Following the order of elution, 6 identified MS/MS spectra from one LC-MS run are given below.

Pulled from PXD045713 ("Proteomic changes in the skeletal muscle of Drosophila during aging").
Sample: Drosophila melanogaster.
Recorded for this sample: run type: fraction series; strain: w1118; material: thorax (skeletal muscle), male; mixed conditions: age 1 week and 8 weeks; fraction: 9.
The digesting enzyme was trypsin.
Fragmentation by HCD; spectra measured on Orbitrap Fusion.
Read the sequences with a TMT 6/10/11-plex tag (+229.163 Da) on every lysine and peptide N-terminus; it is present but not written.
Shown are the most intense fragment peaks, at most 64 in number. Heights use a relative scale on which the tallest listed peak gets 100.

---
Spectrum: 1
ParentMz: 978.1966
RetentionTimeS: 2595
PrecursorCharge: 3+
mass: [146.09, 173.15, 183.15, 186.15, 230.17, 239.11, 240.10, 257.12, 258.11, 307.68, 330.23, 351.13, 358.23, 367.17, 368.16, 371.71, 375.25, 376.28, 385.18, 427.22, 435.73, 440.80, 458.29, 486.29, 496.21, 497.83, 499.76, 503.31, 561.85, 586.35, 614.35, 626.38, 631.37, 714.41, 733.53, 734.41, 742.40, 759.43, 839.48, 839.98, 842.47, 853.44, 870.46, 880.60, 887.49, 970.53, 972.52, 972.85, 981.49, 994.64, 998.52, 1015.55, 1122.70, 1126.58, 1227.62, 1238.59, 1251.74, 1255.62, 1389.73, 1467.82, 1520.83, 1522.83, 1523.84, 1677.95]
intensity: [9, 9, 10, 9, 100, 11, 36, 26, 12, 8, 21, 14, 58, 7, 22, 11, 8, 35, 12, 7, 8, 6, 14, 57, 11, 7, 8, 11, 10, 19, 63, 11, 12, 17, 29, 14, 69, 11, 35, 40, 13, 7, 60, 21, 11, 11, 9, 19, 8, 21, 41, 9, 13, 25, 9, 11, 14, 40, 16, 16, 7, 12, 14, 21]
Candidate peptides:
#1 QQQQQQQEPLSEEQNFKK (99%)
Chemical formula: C118[13C]12H209N32[15N]3O41; Intensity explained: 81%; Order not fixed by the main ion series: P9-L10, S11-E12
Identified fragments: 230.17 (intact tag), 742.40 (b4), 614.35 (b3), 870.46 (b5), 358.23 (b1), 486.29 (b2), 998.52 (b6), 839.98 (y10++ iso1), 1255.62 (b8), 240.10 (internal-QE-H2O), 376.28 (y1), 839.48 (y10++), 733.53 (y2), 257.12 (internal-QQ), 1126.58 (b7), 994.64 (y4), 330.23 (a1), 1677.95 (y10), 880.60 (y3), 586.35 (a3), 972.85 (p-NH3+++ iso1), 714.41 (a4), 1467.82 (y8), 734.41 (y8++), 1251.74 (y6), 458.29 (a2), 1122.70 (y5), 842.47 (a5), 385.18 (internal-QQQ), 258.11 (internal-QE), 970.53 (a6), 1238.59 (b8-NH3), 626.38 (y6++), 561.85 (y5++), 1227.62 (a8), 972.52 (p-NH3+++), 981.49 (b6-NH3), 853.44 (b5-NH3), 427.22 (internal-EPLS), 497.83 (y4++), 440.80 (y3++)

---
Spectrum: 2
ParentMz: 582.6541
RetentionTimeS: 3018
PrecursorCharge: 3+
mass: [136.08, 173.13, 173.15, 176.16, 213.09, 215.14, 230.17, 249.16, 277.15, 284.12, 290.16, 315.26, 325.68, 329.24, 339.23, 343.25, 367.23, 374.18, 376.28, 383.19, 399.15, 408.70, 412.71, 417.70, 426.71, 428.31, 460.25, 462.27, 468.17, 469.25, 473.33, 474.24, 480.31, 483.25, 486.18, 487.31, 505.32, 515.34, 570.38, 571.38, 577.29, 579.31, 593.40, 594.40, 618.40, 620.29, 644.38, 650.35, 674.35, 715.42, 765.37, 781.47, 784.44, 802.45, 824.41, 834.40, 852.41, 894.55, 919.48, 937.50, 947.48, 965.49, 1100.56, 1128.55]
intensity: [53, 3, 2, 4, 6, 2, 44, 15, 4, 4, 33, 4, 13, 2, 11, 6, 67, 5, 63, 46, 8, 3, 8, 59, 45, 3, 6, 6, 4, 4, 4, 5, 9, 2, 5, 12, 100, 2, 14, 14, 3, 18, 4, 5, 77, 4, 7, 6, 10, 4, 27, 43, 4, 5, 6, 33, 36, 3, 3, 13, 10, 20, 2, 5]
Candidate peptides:
#1 HPDADSLYLEK (99%)
Chemical formula: C73[13C]8H126N16[15N]2O24; Intensity explained: 86%; From protein: AaRS-interacting multifunctional protein 1 (AIMP1, A1Z7K8); Position in protein: 179-189; Organism: Drosophila melanogaster; Order not fixed by the main ion series: P2-D3
Identified fragments: 505.32 (y2), 618.40 (y3), 367.23 (b1), 376.28 (y1), 417.70 (b6-H2O++), 136.08 (imm. Y), 383.19 (b5++), 426.71 (b6++), 230.17 (intact tag), 781.47 (y4), 852.41 (b6), 290.16 (b3++), 834.40 (b6-H2O), 765.37 (b5), 965.49 (b7), 579.31 (b3), 249.16 (internal-LY-CO), 937.50 (a7), 325.68 (b4++), 487.31 (y2-H2O), 339.23 (a1), 947.48 (b7-H2O), 399.15 (internal-PDAD), 824.41 (a6), 650.35 (b4), 213.09 (internal-PD), 474.24 (b7-H2O++), 374.18 (b5-H2O++), 486.18 (internal-PDADS), 1128.55 (b8), 284.12 (internal-PDA), 277.15 (internal-LY), 894.55 (y5), 1100.56 (a8), 483.25 (b7++)

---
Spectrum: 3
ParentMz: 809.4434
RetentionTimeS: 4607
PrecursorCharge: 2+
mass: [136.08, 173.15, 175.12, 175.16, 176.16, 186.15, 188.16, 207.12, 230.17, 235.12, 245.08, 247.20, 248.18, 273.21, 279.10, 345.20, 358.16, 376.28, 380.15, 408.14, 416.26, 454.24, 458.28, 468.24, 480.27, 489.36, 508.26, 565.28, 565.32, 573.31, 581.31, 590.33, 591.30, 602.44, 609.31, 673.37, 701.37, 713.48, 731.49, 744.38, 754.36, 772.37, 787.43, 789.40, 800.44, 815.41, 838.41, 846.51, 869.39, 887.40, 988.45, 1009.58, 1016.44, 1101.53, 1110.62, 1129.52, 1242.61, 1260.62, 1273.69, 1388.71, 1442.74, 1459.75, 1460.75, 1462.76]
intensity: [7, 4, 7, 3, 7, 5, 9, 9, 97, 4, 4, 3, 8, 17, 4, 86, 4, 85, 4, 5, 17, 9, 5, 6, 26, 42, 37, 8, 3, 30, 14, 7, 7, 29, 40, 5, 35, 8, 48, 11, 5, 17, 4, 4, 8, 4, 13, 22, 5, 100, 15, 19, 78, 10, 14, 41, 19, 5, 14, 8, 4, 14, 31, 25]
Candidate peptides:
#1 DYTYDELLK (99%)
Chemical formula: C69[13C]8H118N12[15N]2O23; Intensity explained: 74%; From protein: Eukaryotic translation initiation factor 2 subunit 2 (eIF2beta, P41375); Position in protein: 152-160; Organism: Drosophila melanogaster; Order not fixed by the main ion series: none
Identified fragments: 887.40 (b5), 230.17 (intact tag), 345.20 (b1), 376.28 (y1), 1016.44 (b6), 731.49 (y4), 489.36 (y2), 1129.52 (b7), 609.31 (b3), 508.26 (b2), 602.44 (y3), 480.27 (a2), 846.51 (y5), 1242.61 (b8), 1009.58 (y6), 772.37 (b4), 988.45 (a6), 1110.62 (y7), 1273.69 (y8), 581.31 (a3), 744.38 (a4), 1101.53 (a7), 713.48 (y4-H2O), 800.44 (p-H2O++), 136.08 (imm. Y), 591.30 (b3-H2O), 408.14 (internal-YDE), 754.36 (b4-H2O), 869.39 (b5-H2O), 279.10 (internal-YD), 358.16 (internal-DEL), 245.08 (internal-DE), 380.15 (internal-TYD)
Looks chimeric with: DLDQPHLNFYDGYSDIGAR (3+, m/z 809.06): 175.12 (y1), 416.26 (y4), 458.28 (b2), 573.31 (b3), 701.37 (b4), 838.41 (y8)

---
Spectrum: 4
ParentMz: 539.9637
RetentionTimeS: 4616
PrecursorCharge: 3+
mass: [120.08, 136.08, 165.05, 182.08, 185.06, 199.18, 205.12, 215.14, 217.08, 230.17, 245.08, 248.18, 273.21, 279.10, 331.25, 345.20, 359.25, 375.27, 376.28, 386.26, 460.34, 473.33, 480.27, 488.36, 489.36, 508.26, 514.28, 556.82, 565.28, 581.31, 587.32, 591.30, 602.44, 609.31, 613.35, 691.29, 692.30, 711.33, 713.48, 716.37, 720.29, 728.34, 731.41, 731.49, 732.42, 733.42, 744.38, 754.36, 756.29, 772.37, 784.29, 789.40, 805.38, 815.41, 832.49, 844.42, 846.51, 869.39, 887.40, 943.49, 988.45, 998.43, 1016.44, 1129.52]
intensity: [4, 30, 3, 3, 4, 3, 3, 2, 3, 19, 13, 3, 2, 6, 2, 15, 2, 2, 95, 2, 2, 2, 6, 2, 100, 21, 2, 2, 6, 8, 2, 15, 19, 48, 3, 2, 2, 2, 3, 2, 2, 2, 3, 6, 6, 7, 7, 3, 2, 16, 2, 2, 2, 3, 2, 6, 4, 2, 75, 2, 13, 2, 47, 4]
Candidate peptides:
#1 DYTYDELLK (99%)
Chemical formula: C69[13C]8H118N12[15N]2O23; Intensity explained: 85%; From protein: Eukaryotic translation initiation factor 2 subunit 2 (eIF2beta, P41375); Position in protein: 152-160; Organism: Drosophila melanogaster; Order not fixed by the main ion series: none
Identified fragments: 489.36 (y2), 376.28 (y1), 887.40 (b5), 609.31 (b3), 1016.44 (b6), 136.08 (imm. Y), 508.26 (b2), 230.17 (intact tag), 602.44 (y3), 772.37 (b4), 345.20 (b1), 591.30 (b3-H2O), 988.45 (a6), 245.08 (internal-DE), 581.31 (a3), 744.38 (a4), 279.10 (internal-YD), 480.27 (a2), 731.49 (y4), 846.51 (y5), 1129.52 (b7), 754.36 (b4-H2O), 217.08 (internal-DE-CO), 713.48 (y4-H2O), 998.43 (b6-H2O), 359.25 (y1-NH3), 869.39 (b5-H2O)

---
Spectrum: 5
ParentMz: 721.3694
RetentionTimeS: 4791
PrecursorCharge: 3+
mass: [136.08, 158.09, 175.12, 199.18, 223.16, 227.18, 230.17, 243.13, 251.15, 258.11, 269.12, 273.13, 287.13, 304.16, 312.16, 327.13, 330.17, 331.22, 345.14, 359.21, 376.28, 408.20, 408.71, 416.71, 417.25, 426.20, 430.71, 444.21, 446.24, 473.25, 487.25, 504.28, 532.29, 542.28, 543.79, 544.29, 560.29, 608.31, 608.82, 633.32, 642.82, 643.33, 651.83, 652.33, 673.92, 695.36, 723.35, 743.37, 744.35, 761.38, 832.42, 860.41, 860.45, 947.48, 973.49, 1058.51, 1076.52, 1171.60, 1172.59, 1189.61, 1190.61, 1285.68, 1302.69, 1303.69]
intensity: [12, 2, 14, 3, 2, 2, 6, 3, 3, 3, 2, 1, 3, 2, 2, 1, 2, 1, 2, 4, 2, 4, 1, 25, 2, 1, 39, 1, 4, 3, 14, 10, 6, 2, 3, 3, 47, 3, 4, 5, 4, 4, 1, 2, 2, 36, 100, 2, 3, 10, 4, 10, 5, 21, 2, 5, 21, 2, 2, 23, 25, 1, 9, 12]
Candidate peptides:
#1 ESNYHLLESVQESLER (99%)
Chemical formula: C90[13C]4H149N24[15N]O33; Intensity explained: 92%; From protein: Isoform C of Glutamate dehydrogenase, mitochondrial (Gdh, P54385-2); Position in protein: 453-468; Organism: Drosophila melanogaster; Order not fixed by the main ion series: none
Identified fragments: 723.35 (b4), 560.29 (b3), 430.71 (b5++), 695.36 (a4), 1190.61 (y10 iso1), 1189.61 (y10), 1076.52 (y9), 947.48 (y8), 487.25 (b6++), 175.12 (y1), 1303.69 (y11 iso1), 136.08 (imm. Y), 504.28 (y4), 860.41 (b5), 761.38 (y6), 1302.69 (y11), 230.17 (intact tag), 532.29 (a3), 860.45 (y7), 633.32 (y5), 1058.51 (y9-H2O), 832.42 (a5), 359.21 (b1), 643.33 (b9-H2O++ iso1), 446.24 (b2), 608.82 (b8++ iso1), 642.82 (b9-H2O++), 608.31 (b8++), 544.29 (b7++ iso1), 543.79 (b7++), 744.35 (y6-NH3), 199.18 (internal-LL-CO), 258.11 (internal-QE), 251.15 (internal-HL), 287.13 (y2-NH3), 243.13 (internal-LE), 223.16 (internal-HL-CO), 304.16 (y2), 652.33 (b9++ iso1), 1172.59 (y10-H2O iso1), 330.17 (internal-LES), 312.16 (internal-LES-H2O), 542.28 (b3-H2O), 1171.60 (y10-H2O), 227.18 (internal-LL), 743.37 (y6-H2O), 158.09 (y1-NH3), 417.25 (y3), 973.49 (b6), 345.14 (internal-QES), 444.21 (internal-ESVQ), 331.22 (a1), 651.83 (b9++), 327.13 (internal-QES-H2O)

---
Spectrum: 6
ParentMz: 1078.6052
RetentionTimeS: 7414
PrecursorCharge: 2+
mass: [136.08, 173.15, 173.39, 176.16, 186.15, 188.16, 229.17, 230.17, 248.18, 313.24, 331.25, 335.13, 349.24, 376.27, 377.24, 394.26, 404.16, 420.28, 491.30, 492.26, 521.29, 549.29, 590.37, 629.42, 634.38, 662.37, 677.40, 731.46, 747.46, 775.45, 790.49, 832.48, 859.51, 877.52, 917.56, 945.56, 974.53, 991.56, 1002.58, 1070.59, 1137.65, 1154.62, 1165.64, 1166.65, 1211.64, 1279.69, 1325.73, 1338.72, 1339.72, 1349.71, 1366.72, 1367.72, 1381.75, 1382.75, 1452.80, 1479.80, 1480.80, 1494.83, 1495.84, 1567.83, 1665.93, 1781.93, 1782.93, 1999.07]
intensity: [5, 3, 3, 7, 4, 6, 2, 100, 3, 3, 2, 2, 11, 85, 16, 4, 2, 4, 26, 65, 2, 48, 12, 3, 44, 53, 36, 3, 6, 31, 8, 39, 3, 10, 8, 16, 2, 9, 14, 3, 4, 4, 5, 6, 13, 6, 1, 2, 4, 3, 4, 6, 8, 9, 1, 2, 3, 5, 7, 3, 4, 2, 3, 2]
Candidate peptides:
#1 FDGILGLGYNSISVDK (99%)
Chemical formula: C93[13C]8H160N20[15N]2O29; Intensity explained: 91%; From protein: Cathepsin D (cathD, Q7K485); Position in protein: 178-193; Organism: Drosophila melanogaster; Order not fixed by the main ion series: none
Identified fragments: 230.17 (intact tag), 376.27 (y1), 492.26 (b2), 662.37 (b4), 549.29 (b3), 634.38 (a4), 832.48 (b6), 677.40 (y4), 775.45 (b5), 491.30 (y2), 377.24 (b1), 945.56 (b7), 1002.58 (b8), 1211.64 (y9), 590.37 (y3), 349.24 (a1), 877.52 (y6), 991.56 (y7), 1382.75 (y11 iso1), 1381.75 (y11), 790.49 (y5), 917.56 (a7), 1495.84 (y12 iso1), 1367.72 (b11 iso1), 1279.69 (b10), 747.46 (a5), 1166.65 (b9 iso1), 1494.83 (y12), 1165.64 (b9), 136.08 (imm. Y), 1366.72 (b11), 1137.65 (a9), 1154.62 (y8), 859.51 (y6-H2O), 335.13 (internal-GYN), 974.53 (y7-NH3), 1479.80 (b12), 521.29 (a3), 1338.72 (a11)